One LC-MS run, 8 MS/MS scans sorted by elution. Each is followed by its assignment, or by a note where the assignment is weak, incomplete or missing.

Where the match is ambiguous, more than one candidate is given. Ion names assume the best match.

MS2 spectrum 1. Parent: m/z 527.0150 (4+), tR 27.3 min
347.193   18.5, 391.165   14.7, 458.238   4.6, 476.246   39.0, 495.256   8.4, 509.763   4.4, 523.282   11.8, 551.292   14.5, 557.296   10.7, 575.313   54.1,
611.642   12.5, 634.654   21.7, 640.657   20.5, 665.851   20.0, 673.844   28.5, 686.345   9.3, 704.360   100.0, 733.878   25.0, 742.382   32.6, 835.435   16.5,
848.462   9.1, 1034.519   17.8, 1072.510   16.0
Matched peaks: 476.25 [y4], 575.31 [y5], 704.36 [y6], 509.76 [y9^2], 665.85 [y13^2], 742.38 [y14^2], 495.26 [y14^3], 835.44 [y16^2], 557.30 [y16^3], 611.64 [y17^3], 640.66 [y18^3], 458.24 [y4-18], 686.35 [y6-18], 733.88 [y14-17^2]
Top hit: ANSYSVH(+15.99)GAALGEKEVEATR (prob. 35%)

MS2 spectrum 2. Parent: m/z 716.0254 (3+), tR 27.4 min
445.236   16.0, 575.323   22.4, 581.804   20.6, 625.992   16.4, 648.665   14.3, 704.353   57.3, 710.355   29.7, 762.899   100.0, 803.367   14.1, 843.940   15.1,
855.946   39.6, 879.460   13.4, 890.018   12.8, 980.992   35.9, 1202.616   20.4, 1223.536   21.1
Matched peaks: 575.32 [y5], 704.35 [y6], 445.24 [y7^2], 762.90 [y14^2], 855.95 [y16^2], 980.99 [y18^2], 710.36 [precursor-17^3]
Top hit: ANSYSVHGAALGEK(+57.02)EVEATR (prob. 20%) / ANSYSVH(+57.02)GAALGEKEVEATR (prob. 15%)
Too few site-determining ions to place the modification firmly.

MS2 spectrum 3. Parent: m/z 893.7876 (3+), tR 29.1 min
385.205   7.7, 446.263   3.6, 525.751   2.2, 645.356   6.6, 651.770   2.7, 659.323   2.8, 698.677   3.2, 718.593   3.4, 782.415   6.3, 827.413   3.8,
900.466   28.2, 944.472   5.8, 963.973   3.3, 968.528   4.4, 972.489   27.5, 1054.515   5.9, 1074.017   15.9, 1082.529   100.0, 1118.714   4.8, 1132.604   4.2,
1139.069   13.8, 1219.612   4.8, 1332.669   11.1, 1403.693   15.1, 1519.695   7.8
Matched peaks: 446.26 [y4], 645.36 [y7], 782.42 [y8], 968.53 [y10], 1332.67 [y13], 1403.69 [y14], 900.47 [y17^2], 972.49 [y19^2], 1082.53 [y21^2], 1139.07 [y22^2], 963.97 [y19-17^2], 1074.02 [y21-17^2], 385.21 [b4-18]
Top hit: VTTTIGYGSPNK(+57.02)ANSYSVHGAALGEK (prob. 40%)

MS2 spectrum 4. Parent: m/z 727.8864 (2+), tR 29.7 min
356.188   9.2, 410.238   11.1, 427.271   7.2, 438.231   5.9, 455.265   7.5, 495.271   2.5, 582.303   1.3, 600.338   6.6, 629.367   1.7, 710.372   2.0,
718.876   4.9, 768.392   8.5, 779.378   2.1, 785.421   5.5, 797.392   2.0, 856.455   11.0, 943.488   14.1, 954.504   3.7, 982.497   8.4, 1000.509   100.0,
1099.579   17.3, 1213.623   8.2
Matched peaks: 600.34 [y6], 785.42 [y8], 856.46 [y9], 943.49 [y10], 1000.51 [y11], 1099.58 [y12], 1213.62 [y13], 455.27 [b5], 768.39 [y8-17], 982.50 [y11-18], 427.27 [a5], 718.88 [precursor-18^2]
Top hit: LGANVGSAQGPT(+27.99)GLGK (prob. 35%)

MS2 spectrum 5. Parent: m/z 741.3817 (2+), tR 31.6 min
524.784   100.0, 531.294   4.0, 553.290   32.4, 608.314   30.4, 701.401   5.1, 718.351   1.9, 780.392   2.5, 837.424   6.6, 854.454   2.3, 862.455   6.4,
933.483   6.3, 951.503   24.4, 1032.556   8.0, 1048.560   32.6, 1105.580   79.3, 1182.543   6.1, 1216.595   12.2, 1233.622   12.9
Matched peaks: 531.29 [y4], 701.40 [y6], 854.45 [y7], 951.50 [y8], 1048.56 [y9], 524.78 [y9^2], 1105.58 [y10], 553.29 [y10^2], 1233.62 [y11], 837.42 [y7-17], 933.48 [y8-18], 1216.60 [y11-17], 608.31 [y11-18^2]
Top hit: TFQGPPH(+15.99)GIQVER (prob. 65%) / TFQGPP(+15.99)HGIQVER (prob. 10%)
Too few site-determining ions to place the modification firmly.

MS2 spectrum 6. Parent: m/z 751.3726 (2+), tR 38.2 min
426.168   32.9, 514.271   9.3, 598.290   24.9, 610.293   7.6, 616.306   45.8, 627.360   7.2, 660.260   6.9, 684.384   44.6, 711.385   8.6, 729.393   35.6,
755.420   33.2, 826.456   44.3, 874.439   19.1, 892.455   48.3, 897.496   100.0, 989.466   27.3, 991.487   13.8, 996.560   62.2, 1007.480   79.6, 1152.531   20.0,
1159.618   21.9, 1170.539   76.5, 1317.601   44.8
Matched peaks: 616.31 [y6], 729.39 [y7], 892.46 [y8], 1007.48 [y9], 1170.54 [y10], 1317.60 [y11], 610.29 [b5], 989.47 [y9-18], 1152.53 [y10-18], 426.17 [internal FYD]
Top hit: LAFYDYIGNNP(+15.99)AK (prob. 70%)

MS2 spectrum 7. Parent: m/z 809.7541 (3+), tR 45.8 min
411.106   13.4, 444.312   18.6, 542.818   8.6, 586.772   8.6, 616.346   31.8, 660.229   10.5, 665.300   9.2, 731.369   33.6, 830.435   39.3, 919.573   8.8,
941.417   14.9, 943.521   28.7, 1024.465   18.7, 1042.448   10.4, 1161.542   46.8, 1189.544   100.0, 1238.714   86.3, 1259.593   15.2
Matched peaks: 616.35 [y6], 731.37 [y7], 830.44 [y8], 943.52 [y9], 1238.71 [y12], 665.30 [b5], 941.42 [b7], 1189.54 [b9], 1024.47 [b8-18], 1161.54 [a9]
Top hit: RM(+15.99)P(+15.99)TFFETFPVVLVDGDGIVR (prob. 35%)

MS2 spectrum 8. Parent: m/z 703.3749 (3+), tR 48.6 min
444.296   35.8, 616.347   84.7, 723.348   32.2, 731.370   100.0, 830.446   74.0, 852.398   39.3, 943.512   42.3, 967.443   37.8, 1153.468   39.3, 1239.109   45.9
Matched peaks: 444.30 [y4], 616.35 [y6], 731.37 [y7], 830.45 [y8], 943.51 [y9], 723.35 [b6], 967.44 [b8], 852.40 [b7-18]
Top hit: PTFFETFPVVLVDGDGIVR (prob. 90%)
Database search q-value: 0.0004

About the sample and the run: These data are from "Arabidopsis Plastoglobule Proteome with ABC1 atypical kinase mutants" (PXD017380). The analysed material came from Arabidopsis thaliana. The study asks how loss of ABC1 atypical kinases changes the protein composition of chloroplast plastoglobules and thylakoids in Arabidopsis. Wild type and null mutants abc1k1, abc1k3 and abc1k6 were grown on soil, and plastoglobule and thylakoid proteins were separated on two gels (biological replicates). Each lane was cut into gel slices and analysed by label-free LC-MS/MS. Conditions of this sample: strain: Col-0; time: 2.5 weeks growth; medium: soil, 16 hour photoperiod. The sample was digested using trypsin. The instrument was Q Exactive.